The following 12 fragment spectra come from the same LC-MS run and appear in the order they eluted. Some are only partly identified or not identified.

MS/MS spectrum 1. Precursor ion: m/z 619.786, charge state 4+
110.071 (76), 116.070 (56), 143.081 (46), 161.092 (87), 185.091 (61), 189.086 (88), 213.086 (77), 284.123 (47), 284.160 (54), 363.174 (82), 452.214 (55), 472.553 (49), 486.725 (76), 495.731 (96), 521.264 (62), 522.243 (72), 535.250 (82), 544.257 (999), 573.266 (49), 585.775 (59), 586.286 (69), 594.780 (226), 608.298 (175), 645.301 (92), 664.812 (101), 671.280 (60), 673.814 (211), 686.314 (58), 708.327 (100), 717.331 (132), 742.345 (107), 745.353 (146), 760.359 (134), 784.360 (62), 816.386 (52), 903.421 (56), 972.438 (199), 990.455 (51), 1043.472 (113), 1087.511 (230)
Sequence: STIFHSSPDASGTTPSSAHSTTSGR (99%)
PTMs: none | Theoretical neutral mass: 2475.1262 Da | Bonds covered: 15 of 24 | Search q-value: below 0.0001 | Protein match: Mucin-12 (MUC12, Q9UKN1) | Neutral mass: 2475.115 Da
Annotated peaks: 110.071 -> imm(H), 161.092 -> a2, 185.091 -> internal SP, 189.086 -> b2, 213.086 -> internal PD, 284.123 -> internal PDA, 284.160 -> b3-H2O, 363.174 -> y11³⁺, 452.214 -> y9²⁺, 486.725 -> b9²⁺, 495.731 -> y10²⁺, 521.264 -> y5, 522.243 -> b10²⁺, 535.250 -> y11-H2O²⁺, 544.257 -> y11²⁺, 585.775 -> y12-H2O²⁺, 594.780 -> y12²⁺, 608.298 -> y6, 645.301 -> y13²⁺, 664.812 -> y14-H2O²⁺, 673.814 -> y14²⁺, 686.314 -> b21³⁺, 708.327 -> y15-H2O²⁺, 717.331 -> y15²⁺, 742.345 -> b7-H2O, 745.353 -> y7, 760.359 -> b7, 816.386 -> y8, 903.421 -> y9, 972.438 -> b9, 990.455 -> y10, 1043.472 -> b10, 1087.511 -> y11

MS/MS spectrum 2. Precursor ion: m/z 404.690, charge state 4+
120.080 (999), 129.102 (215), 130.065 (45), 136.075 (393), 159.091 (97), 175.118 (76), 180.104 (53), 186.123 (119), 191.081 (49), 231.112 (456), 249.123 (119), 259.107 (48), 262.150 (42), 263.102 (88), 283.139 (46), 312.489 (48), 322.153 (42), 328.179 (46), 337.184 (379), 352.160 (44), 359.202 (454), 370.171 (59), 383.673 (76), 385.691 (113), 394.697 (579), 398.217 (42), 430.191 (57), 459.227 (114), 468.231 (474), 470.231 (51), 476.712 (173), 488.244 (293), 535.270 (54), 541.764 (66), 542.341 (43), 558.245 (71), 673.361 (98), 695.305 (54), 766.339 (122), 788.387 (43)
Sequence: AGSTALYWAC(cam)HGGHK (90%)
PTMs: carbamidomethylation on C10 | Theoretical neutral mass: 1614.7361 Da | Bonds covered: 6 of 14 | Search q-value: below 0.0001 | Protein match: Osteoclast-stimulating factor 1 (OSTF1, Q92882) | Neutral mass: 1614.731 Da
Annotated peaks: 129.102 -> y1-H2O, 136.075 -> imm(Y), 159.091 -> imm(W), 370.171 -> b5-H2O, 383.673 -> y7²⁺, 398.217 -> y4, 476.712 -> y8²⁺, 535.270 -> y5, 558.245 -> y9²⁺, 695.305 -> y6, 766.339 -> y7

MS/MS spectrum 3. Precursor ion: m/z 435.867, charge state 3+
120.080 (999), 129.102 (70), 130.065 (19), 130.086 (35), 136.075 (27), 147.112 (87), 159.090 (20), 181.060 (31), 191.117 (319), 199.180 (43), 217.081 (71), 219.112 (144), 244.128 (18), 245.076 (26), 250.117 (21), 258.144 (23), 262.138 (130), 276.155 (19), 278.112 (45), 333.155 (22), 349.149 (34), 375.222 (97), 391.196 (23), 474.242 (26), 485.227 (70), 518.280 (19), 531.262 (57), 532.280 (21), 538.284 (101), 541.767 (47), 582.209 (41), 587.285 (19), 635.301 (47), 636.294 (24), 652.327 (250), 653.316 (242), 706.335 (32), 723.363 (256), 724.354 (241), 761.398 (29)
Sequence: DENWDKEIEK (90%)
PTMs: none | Theoretical neutral mass: 1304.5885 Da | Bonds covered: 6 of 9 | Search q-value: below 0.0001 | Protein match: Synapse-associated protein 1 (SYAP1, Q96A49) | Neutral mass: 1304.579 Da
Annotated peaks: 129.102 -> y1-H2O, 130.065 -> y2-NH3²⁺, 130.086 -> y1-NH3, 147.112 -> y1, 159.090 -> imm(W), 217.081 -> a2, 245.076 -> b2, 258.144 -> y2-H2O, 276.155 -> y2, 474.242 -> y7²⁺, 518.280 -> y4, 531.262 -> y8²⁺, 761.398 -> y6
Probably mixed in: FANYIDK, 2+, precursor 435.72. Ions: 219.112 -> b2, 262.138 -> y2, 333.155 -> b3, 375.222 -> y3, 538.284 -> y4, 652.327 -> y5, 723.363 -> y6

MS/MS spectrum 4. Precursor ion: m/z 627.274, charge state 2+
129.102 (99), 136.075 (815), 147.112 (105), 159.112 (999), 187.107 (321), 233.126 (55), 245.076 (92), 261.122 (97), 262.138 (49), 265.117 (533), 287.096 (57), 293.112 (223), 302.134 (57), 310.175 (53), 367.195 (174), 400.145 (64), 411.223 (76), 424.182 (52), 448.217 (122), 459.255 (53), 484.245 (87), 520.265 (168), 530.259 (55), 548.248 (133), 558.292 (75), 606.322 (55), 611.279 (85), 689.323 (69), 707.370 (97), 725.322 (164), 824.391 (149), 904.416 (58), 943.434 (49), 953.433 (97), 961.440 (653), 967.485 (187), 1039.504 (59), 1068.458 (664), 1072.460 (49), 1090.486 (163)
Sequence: YEGGGTMFTYK (99%)
PTMs: none | Theoretical neutral mass: 1252.5434 Da | Bonds covered: 8 of 10 | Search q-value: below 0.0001 | Protein match: Thrombospondin type-1 domain-containing protein 4 (THSD4, Q6ZMP0) | Neutral mass: 1252.533 Da
Annotated peaks: 129.102 -> y1-H2O, 136.075 -> imm(Y), 147.112 -> y1, 265.117 -> a2, 293.112 -> b2, 310.175 -> y2, 411.223 -> y3, 558.292 -> y4, 689.323 -> y5, 904.416 -> y8, 943.434 -> y9-H2O, 961.440 -> y9, 1072.460 -> y10-H2O, 1090.486 -> y10

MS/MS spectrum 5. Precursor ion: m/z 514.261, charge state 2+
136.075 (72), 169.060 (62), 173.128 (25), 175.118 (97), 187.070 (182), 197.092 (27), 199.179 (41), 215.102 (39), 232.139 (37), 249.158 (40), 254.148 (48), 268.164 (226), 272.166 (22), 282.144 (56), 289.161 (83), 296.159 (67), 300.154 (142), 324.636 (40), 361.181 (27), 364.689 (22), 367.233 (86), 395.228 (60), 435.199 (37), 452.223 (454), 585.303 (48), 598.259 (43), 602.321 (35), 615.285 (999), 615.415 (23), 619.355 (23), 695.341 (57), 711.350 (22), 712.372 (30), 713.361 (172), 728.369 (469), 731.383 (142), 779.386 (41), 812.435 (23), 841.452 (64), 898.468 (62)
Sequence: EGLLYYNR (99%)
PTMs: none | Theoretical neutral mass: 1026.5134 Da | Bonds covered: 7 of 7 | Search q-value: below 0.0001 | Protein match: Cadherin-17 (CDH17, Q12864) | Neutral mass: 1026.507 Da
Annotated peaks: 136.075 -> imm(Y), 169.060 -> b2-H2O, 175.118 -> y1, 187.070 -> b2, 282.144 -> b3-H2O, 289.161 -> y2, 300.154 -> b3, 364.689 -> y5²⁺, 395.228 -> b4-H2O, 435.199 -> y3-NH3, 452.223 -> y3, 598.259 -> y4-NH3, 615.285 -> y4, 728.369 -> y5, 841.452 -> y6, 898.468 -> y7

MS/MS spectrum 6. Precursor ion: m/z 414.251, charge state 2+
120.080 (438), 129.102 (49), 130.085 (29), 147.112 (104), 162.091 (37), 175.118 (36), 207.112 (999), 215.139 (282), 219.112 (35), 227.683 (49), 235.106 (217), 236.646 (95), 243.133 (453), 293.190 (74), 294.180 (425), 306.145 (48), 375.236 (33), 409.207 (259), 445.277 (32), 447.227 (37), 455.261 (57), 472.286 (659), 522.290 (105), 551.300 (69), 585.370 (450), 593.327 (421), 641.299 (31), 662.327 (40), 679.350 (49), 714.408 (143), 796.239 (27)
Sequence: LELPLSR (95%)
PTMs: none | Theoretical neutral mass: 826.4913 Da | Bonds covered: 5 of 6 | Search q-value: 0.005 | Protein match: RNA-binding protein MEX3D (MEX3D, Q86XN8) | Neutral mass: 826.487 Da
Annotated peaks: 175.118 -> y1, 215.139 -> a2, 236.646 -> y4²⁺, 243.133 -> b2, 293.190 -> y5²⁺, 375.236 -> y3, 455.261 -> y4-NH3, 472.286 -> y4, 585.370 -> y5, 714.408 -> y6

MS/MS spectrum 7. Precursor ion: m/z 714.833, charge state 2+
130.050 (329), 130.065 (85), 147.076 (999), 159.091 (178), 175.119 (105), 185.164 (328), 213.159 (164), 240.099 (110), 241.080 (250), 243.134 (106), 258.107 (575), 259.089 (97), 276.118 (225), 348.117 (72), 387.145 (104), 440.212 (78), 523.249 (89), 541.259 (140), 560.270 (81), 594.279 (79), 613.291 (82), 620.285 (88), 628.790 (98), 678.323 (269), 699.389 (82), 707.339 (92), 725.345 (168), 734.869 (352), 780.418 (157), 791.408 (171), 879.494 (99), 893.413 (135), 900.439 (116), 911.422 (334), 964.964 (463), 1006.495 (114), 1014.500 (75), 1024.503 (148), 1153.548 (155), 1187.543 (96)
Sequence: TPGVDAPSWLEEQ (99%)
PTMs: none | Theoretical neutral mass: 1427.6569 Da | Bonds covered: 6 of 12 | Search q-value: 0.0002 | Protein match: Arfaptin-1 (ARFIP1, P53367) | Neutral mass: 1427.651 Da
Annotated peaks: 130.050 -> y1-NH3, 147.076 -> y1, 159.091 -> imm(W), 243.134 -> internal LE, 258.107 -> y2-H2O, 259.089 -> y2-NH3, 276.118 -> y2, 387.145 -> y3-H2O, 440.212 -> internal PGVDA, 523.249 -> b6-H2O, 541.259 -> b6, 613.291 -> internal PSWLE, 707.339 -> b8-H2O, 725.345 -> b8, 893.413 -> b9-H2O, 911.422 -> b9, 1006.495 -> b10-H2O, 1024.503 -> b10, 1153.548 -> b11

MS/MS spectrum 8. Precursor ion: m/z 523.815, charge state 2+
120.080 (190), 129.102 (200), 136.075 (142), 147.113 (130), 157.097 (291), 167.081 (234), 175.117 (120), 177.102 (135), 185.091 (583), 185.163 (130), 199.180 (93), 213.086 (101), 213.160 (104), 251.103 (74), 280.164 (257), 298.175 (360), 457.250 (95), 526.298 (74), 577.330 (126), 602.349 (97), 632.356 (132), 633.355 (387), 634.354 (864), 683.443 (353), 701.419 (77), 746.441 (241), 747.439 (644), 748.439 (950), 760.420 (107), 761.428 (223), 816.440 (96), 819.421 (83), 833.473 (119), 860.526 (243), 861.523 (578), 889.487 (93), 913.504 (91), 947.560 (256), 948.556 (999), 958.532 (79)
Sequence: YSLPIVNLK (90%)
PTMs: none | Theoretical neutral mass: 1045.6172 Da | Bonds covered: 3 of 8 | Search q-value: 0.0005 | Protein match: Collagen alpha-1(XV) chain (COL15A1, P39059) | Neutral mass: 1045.615 Da
Annotated peaks: 129.102 -> y1-H2O, 136.075 -> imm(Y), 147.113 -> y1, 251.103 -> b2, 683.443 -> y6

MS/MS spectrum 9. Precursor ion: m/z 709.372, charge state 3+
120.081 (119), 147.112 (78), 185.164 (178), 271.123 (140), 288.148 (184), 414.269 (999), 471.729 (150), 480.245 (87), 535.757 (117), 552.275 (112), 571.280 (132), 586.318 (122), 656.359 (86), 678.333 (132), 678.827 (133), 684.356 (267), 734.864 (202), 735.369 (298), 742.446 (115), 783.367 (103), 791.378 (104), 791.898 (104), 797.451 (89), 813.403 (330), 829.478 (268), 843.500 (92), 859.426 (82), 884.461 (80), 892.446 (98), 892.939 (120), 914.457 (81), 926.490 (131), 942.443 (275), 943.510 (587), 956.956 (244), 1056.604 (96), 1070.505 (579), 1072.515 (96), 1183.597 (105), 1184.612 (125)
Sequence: MRPWLEEQINSNTIPGLK (99%)
PTMs: none | Theoretical neutral mass: 2125.0990 Da | Bonds covered: 11 of 17 | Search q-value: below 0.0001 | Protein match: Interferon regulatory factor 2 (IRF2, P14316) | Neutral mass: 2125.094 Da
Annotated peaks: 147.112 -> y1, 271.123 -> b2-NH3, 288.148 -> b2, 414.269 -> y4, 471.729 -> b7²⁺, 535.757 -> b8²⁺, 571.280 -> b4, 684.356 -> b5, 742.446 -> y7, 783.367 -> internal PWLEEQ, 791.378 -> b13-H2O²⁺, 813.403 -> b6, 829.478 -> y8, 914.457 -> a7, 926.490 -> y9-NH3, 942.443 -> b7, 943.510 -> y9, 1056.604 -> y10, 1070.505 -> b8, 1183.597 -> b9

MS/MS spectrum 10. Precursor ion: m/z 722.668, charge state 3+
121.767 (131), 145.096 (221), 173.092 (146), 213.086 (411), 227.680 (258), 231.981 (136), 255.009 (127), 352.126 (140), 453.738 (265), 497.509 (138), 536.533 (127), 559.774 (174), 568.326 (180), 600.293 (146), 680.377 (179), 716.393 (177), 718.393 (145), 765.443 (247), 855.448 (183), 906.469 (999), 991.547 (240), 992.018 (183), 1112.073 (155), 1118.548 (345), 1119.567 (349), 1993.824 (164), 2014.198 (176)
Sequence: TATMLC(cam)AAGGNPDPEISWFK (60%)
Neutral mass: 2164.982 Da
Annotated peaks: 145.096 -> a2, 173.092 -> b2, 453.738 -> y7²⁺, 559.774 -> y9²⁺, 680.377 -> y5, 906.469 -> y7, 1118.548 -> y9

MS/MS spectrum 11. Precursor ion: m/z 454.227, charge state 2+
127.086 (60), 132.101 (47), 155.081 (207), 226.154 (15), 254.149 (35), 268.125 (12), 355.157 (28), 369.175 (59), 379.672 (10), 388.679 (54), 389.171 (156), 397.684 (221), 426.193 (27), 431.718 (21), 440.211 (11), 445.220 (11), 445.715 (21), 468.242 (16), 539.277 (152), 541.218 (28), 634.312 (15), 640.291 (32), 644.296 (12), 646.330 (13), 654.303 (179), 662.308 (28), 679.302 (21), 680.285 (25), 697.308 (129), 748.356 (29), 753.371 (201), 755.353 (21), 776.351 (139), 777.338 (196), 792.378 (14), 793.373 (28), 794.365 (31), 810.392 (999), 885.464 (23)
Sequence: IFGTNENL (90%)
PTMs: none | Theoretical neutral mass: 906.4447 Da | Bonds covered: 3 of 7 | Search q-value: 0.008 | Protein match: Small integral membrane protein 27 (SMIM27, A0A1B0GUW7) | Neutral mass: 906.439 Da
Annotated peaks: 132.101 -> y1, 445.220 -> prec-H2O²⁺, 445.715 -> prec-NH3²⁺, 644.296 -> b6-H2O, 662.308 -> b6, 776.351 -> b7, 777.338 -> y7-NH3, 794.365 -> y7

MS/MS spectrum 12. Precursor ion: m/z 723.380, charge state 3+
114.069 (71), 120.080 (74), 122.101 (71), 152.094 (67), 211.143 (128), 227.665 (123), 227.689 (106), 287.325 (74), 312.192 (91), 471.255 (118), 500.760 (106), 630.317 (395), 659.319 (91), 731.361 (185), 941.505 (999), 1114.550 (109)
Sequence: EVIGGLC(cam)SLANIPLTPETQR (90%)
PTMs: carbamidomethylation on C7 | Theoretical neutral mass: 2167.1307 Da | Bonds covered: 5 of 19 | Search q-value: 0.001 | Protein match: Transcription factor AP-4 (TFAP4, Q01664) | Neutral mass: 2167.118 Da
Annotated peaks: 152.094 -> y2²⁺, 211.143 -> internal IP, 312.192 -> internal PLT, 471.255 -> y8²⁺, 630.317 -> y5, 731.361 -> y6, 941.505 -> y8, 1114.550 -> b11

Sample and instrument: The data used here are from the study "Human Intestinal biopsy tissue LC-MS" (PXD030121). The analysed material came from Homo sapiens. Conditions of this sample: material: colon biopsy tissue; clinical group: severe ulcerative colitis; treatment: none (no infliximab history). Proteins were proteolysed with trypsin. Measured on Orbitrap Exploris 480 (HCD).